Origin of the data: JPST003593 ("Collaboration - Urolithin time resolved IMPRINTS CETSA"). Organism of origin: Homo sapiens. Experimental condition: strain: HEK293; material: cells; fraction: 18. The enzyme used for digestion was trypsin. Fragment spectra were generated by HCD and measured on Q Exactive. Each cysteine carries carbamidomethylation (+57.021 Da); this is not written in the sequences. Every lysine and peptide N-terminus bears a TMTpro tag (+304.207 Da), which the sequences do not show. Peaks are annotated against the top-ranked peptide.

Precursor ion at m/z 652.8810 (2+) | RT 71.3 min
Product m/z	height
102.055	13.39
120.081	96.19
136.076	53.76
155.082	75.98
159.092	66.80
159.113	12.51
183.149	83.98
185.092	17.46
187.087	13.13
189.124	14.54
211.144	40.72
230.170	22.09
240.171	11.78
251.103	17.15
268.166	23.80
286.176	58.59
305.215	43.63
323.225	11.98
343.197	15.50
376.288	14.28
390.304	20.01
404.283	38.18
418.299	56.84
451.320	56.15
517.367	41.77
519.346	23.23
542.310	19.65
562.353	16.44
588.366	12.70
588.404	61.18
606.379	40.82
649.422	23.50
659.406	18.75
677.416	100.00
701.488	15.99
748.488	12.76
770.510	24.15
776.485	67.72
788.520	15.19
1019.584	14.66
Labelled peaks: 189.124 y2 +LG; 286.176 y3 +P; 343.197 y4 +G; 418.299 b1 +I; 519.346 b2 +T; 606.379 b3 +S; 677.416 b4 +A; 776.485 b5 +V; 1019.584 b7 +WG; 268.166 y3-H2O; 588.366 b3-H2O; 659.406 b4-H2O; 390.304 a1; 649.422 a4; 748.488 a5; 159.092 imm. W; 305.215 whole tag
Interpretation: ITSAVWGPLG [secure]
Formula: C55[13C]7H98N12[15N]2O16
Calculated monoisotopic mass: 1303.7461 Da
Error: +1.0 ppm
Protein match: Eukaryotic translation initiation factor 3 subunit I (EIF3I, Q13347)
Protein positions: 149-158
Specificity: one end was not made by the enzyme